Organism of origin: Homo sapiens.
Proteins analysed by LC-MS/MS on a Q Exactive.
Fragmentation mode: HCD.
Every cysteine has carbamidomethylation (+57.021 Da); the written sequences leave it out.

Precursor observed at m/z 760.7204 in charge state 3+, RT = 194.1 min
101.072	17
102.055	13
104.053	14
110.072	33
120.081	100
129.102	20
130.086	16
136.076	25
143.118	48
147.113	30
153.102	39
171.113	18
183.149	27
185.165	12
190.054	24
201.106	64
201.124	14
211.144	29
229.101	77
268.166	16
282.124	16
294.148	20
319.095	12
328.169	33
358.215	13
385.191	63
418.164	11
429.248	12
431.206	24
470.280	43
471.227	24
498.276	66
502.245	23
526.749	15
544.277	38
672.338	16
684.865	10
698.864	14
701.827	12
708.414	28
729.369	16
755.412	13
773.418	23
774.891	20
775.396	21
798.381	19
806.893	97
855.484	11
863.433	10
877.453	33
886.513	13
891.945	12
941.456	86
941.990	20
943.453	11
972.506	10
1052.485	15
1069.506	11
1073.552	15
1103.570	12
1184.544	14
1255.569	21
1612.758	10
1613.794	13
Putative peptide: GIPMVGIPLFADQPDNIAHM(ox)K
Reliability: 0.99
Mass error: -2.1 ppm | Explained intensity: 81% | Bonds covered: 15 of 20 | Taxon: Homo sapiens | Measured neutral mass: 2279.139 Da | Order taken from the database: G1-I2, M4-V5, P8-L9, P14-D15, N16-I17
Identified fragments:
immonium F 120.081
y14^2+ 806.893
y8 941.456
internal-PM 229.101
b5 498.276
internal-PM-28 201.106
internal-PMVG 385.191
a2 143.118
a5 470.280
b2-18 153.102
internal-PLFAD 544.277
internal-PMV 328.169
y8-64 877.453
immonium H 110.072
y1 147.113
internal-IP 211.144
internal-IP-28 183.149
y8^2+ 471.227
y3 431.206
y4 502.245
y14-64^2+ M+1 775.396
y11 1255.569
y2 294.148
y14-64^2+ 774.891
y1-18 129.102
y14-17^2+ 798.381
b2 171.113
immonium Q 101.072
b3 268.166
y1-17 130.086
internal-PLFADQ 672.338
y6 729.369
y9-17 1052.485
y9-17^2+ 526.749
immonium M 104.053
y10 1184.544
internal-PLF 358.215
y16^2+ 891.945
y20-17^2+ 1103.570
y12^2+ 701.827
internal-PLFA 429.248
y9 1069.506
y14 1612.758
y15^2+ 863.433